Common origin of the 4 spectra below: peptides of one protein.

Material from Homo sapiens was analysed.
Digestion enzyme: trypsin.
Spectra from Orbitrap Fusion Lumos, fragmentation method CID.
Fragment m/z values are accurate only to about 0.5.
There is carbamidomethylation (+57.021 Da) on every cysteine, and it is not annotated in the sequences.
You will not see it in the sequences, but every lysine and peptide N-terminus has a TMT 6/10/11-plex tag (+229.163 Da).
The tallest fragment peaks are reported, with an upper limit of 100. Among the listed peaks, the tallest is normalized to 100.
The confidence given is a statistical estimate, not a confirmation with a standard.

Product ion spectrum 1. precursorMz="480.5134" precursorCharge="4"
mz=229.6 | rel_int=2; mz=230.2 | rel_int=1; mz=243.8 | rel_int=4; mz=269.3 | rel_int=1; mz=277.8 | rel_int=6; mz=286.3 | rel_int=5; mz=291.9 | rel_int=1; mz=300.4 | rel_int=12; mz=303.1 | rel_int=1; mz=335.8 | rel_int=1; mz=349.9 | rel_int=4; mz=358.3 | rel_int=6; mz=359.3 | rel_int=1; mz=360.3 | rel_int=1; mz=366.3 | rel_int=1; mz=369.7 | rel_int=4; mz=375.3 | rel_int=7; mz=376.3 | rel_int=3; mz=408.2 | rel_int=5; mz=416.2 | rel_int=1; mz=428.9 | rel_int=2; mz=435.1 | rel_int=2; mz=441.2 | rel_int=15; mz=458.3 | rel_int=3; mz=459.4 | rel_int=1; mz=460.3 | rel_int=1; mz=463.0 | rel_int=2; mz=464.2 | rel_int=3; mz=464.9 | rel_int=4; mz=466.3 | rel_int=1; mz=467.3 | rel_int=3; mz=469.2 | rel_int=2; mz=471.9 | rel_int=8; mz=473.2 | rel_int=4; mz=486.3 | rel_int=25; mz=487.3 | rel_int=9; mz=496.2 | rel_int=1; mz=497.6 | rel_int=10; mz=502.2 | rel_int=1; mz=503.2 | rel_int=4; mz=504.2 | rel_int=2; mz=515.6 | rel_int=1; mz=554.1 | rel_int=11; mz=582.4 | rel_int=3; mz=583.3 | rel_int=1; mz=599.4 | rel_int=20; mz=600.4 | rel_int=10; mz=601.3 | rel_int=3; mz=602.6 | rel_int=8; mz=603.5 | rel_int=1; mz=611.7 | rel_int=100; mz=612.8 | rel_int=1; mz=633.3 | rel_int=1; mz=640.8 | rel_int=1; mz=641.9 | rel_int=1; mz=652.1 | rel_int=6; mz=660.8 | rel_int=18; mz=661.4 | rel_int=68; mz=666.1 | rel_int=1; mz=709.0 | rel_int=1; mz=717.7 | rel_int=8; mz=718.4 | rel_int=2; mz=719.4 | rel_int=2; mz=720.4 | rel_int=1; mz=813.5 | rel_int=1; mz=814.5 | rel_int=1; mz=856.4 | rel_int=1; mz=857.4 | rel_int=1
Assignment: QQLVDLHHSESLQR 99%
Assigned peaks:
503.2,y4
428.9,y7^2+
497.6,y8^2+
554.1,y9^2+
611.7,y10^2+
660.8,y11^2+
441.2,y11^3+
358.3,b1
486.3,b2
599.4,b3
300.4,b3^2+
469.2,b2-17
458.3,a2
359.3,b1 13C
487.3,b2 13C
504.2,y4 13C
600.4,b3 13C

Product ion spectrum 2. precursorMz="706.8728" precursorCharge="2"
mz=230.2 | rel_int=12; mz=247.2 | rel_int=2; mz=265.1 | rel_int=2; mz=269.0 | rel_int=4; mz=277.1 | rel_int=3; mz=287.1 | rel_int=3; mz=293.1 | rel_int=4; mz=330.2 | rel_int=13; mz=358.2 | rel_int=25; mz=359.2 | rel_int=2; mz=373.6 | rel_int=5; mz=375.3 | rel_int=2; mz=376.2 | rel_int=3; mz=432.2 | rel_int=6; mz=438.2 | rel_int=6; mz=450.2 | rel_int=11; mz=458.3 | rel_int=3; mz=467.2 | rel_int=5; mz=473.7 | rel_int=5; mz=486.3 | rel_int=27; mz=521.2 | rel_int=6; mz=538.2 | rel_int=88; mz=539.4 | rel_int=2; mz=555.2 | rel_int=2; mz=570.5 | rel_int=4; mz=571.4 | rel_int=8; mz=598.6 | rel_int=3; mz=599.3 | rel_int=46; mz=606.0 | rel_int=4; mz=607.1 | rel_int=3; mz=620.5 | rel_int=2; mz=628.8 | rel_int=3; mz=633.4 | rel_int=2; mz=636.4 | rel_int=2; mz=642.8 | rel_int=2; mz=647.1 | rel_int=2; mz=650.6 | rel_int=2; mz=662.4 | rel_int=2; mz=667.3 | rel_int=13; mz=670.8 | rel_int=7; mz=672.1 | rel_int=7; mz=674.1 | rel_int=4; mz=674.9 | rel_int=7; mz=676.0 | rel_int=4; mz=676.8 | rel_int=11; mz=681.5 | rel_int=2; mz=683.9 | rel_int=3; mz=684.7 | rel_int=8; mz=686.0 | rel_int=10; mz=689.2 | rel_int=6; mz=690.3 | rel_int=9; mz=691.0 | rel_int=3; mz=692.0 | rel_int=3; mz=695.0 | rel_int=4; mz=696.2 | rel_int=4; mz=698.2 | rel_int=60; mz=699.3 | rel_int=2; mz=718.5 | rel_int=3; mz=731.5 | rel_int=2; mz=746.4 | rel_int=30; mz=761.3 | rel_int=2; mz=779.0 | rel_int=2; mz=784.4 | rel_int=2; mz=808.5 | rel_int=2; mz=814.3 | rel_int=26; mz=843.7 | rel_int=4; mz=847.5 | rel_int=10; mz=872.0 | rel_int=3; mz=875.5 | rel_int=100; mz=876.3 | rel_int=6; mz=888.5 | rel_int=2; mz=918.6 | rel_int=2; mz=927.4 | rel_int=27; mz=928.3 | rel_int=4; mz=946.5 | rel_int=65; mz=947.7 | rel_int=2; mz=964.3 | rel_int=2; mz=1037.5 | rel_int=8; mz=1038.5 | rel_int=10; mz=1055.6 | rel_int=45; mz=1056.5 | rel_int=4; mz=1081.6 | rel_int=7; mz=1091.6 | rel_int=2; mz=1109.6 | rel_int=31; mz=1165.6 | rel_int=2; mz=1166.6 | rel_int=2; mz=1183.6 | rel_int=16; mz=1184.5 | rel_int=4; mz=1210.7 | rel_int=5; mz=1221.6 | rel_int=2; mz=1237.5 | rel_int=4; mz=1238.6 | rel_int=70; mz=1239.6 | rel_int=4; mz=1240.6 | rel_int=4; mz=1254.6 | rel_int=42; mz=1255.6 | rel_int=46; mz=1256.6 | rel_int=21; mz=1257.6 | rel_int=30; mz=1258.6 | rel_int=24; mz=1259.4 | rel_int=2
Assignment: QQLFEAYER 99%
Assigned peaks:
467.2,y3
538.2,y4
667.3,y5
814.3,y6
927.4,y7
1055.6,y8
358.2,b1
486.3,b2
599.3,b3
746.4,b4
875.5,b5
946.5,b6
1109.6,b7
1238.6,b8
287.1,y2-17
450.2,y3-17
521.2,y4-17
1037.5,y8-18
1038.5,y8-17
1091.6,b7-18
1221.6,b8-17
330.2,a1
458.3,a2
571.4,a3
847.5,a5
918.6,a6
698.2,prec-18^2+
359.2,b1 13C
539.4,y4 13C
876.3,b5 13C
928.3,y7 13C
947.7,b6 13C
1056.5,y8 13C
1239.6,b8 13C

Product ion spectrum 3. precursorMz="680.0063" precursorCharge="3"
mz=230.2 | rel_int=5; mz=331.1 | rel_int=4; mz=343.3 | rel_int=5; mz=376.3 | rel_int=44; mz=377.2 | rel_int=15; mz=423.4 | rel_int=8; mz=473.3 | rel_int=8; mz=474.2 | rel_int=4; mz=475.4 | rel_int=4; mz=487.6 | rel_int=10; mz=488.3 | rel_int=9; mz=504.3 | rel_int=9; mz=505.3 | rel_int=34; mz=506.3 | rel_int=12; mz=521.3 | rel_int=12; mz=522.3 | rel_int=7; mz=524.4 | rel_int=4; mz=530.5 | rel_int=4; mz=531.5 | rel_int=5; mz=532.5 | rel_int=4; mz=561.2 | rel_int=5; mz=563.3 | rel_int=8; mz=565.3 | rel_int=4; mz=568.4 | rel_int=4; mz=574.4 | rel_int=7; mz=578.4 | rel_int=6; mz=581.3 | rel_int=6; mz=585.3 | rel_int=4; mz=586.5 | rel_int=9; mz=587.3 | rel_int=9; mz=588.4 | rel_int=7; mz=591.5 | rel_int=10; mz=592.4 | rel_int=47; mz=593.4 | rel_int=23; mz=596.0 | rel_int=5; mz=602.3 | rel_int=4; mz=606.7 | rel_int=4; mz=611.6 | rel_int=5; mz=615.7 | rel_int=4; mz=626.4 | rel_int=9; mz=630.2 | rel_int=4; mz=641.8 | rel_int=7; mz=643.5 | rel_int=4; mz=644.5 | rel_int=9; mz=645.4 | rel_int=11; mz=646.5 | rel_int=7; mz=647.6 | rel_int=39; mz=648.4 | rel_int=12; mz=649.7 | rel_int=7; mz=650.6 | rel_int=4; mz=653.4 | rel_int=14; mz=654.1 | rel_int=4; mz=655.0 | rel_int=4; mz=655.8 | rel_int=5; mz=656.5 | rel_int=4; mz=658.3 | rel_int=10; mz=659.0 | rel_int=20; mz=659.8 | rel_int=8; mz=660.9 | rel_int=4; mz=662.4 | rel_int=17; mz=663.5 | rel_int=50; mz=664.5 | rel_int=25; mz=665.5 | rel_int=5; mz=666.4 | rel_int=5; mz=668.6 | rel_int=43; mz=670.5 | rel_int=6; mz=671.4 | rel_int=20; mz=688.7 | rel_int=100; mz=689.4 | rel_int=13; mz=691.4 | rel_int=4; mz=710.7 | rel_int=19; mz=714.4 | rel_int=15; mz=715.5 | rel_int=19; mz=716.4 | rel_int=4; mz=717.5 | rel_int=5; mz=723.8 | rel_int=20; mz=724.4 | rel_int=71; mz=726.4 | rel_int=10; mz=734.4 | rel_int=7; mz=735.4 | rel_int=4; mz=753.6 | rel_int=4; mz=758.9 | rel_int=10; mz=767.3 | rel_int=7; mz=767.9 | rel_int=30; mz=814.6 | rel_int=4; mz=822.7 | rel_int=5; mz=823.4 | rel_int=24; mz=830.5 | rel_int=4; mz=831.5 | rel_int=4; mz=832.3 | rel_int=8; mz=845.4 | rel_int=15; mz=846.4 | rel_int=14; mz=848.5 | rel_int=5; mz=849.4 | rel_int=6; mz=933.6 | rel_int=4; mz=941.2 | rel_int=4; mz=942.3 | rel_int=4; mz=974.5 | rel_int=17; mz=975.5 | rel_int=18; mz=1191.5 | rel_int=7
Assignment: CNPLMESENAASEK 99%
Assigned peaks:
376.3,y1
505.3,y2
592.4,y3
663.5,y4
734.4,y5
848.5,y6
504.3,b2
714.4,b4
845.4,b5
974.5,b6
688.7,b10^2+
723.8,b11^2+
832.3,b13^2+
488.3,y2-17
574.4,y3-18
645.4,y4-18
830.5,y6-18
831.5,y6-17
377.2,y1 13C
506.3,y2 13C
593.4,y3 13C
664.5,y4 13C
735.4,y5 13C

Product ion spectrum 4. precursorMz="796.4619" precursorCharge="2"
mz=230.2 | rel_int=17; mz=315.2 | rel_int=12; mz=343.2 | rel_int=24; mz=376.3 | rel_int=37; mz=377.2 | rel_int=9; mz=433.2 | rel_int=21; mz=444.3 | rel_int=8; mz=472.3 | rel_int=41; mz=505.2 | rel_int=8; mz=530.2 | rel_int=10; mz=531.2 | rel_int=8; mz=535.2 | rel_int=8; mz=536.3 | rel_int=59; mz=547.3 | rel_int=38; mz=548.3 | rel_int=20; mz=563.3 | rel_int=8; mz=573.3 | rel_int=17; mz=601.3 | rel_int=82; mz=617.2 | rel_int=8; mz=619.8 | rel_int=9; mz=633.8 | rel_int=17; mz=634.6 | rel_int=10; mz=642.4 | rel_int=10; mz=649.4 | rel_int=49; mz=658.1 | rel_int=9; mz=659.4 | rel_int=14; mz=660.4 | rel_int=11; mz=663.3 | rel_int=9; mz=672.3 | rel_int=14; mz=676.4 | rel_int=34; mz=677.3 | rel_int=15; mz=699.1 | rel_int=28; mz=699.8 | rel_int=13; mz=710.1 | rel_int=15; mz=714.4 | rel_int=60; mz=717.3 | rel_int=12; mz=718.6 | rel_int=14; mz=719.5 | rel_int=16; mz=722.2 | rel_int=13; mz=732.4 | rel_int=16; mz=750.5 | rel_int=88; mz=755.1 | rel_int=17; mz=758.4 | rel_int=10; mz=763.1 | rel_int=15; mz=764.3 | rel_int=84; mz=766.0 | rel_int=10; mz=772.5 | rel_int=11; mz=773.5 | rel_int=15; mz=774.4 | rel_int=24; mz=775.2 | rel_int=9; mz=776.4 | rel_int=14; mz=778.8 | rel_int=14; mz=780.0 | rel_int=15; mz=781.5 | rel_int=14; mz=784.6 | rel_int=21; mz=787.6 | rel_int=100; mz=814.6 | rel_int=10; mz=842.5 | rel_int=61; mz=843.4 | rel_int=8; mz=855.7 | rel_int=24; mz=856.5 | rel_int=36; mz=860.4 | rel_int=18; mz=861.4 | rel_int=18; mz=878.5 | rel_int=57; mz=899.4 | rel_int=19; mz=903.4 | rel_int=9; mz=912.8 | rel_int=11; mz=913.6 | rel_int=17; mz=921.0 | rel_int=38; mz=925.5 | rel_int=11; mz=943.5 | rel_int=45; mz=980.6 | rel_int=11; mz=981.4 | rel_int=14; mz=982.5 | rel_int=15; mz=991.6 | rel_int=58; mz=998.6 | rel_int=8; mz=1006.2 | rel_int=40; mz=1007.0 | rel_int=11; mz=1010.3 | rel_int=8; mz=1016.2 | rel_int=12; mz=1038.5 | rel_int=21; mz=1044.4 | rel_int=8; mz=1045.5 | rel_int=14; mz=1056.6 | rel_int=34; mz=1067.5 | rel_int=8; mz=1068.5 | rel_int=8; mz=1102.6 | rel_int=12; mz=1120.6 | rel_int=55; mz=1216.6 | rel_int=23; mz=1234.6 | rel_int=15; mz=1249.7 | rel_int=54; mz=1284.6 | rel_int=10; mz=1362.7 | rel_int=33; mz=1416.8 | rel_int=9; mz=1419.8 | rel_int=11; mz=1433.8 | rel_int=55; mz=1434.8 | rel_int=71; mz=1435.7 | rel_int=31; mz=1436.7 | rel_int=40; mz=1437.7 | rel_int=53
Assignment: LEELQTLCK 99%
Assigned peaks:
376.3,y1
536.3,y2
649.4,y3
750.5,y4
878.5,y5
991.6,y6
1120.6,y7
1249.7,y8
343.2,b1
472.3,b2
601.3,b3
714.4,b4
842.5,b5
943.5,b6
1056.6,b7
1216.6,b8
732.4,y4-18
860.4,y5-18
1102.6,y7-18
925.5,b6-18
1038.5,b7-18
315.2,a1
444.3,a2
573.3,a3
787.6,prec-18^2+
377.2,y1 13C
843.4,b5 13C

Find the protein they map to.
Centrosomal protein of 152 kDa (CEP152, O94986).